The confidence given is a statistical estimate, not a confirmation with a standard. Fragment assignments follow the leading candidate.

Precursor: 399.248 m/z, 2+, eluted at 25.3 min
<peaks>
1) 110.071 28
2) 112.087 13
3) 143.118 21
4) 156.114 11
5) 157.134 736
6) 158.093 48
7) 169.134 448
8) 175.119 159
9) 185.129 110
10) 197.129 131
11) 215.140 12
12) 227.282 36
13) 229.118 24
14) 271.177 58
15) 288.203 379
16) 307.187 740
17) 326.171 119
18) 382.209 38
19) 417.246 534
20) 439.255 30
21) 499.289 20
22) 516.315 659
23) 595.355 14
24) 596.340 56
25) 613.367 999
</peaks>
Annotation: y5 at 613.37, y5++ at 307.19, a2 at 157.13, y4 at 516.32, y3 at 417.25, int. PV-CO at 169.13, y2 at 288.20, y1 at 175.12, int. PV at 197.13, int. PVE at 326.17, b2 at 185.13, y2-NH3 at 271.18, y5-NH3 at 596.34, y1-NH3 at 158.09, int. LPVE at 439.26, int. VE at 229.12, y4-NH3 at 499.29, y5-H2O at 595.36, immonium R-NH3 at 112.09
Putative peptide: ALPVEIR (0.99)
Modifications: none | Elemental formula: C36H64N10O10 | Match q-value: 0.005 | Measured neutral mass: 796.481 Da | Termini: one end was not made by the enzyme

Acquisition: The peptides come from proteins digested with trypsin. Fragmentation was done with HCD.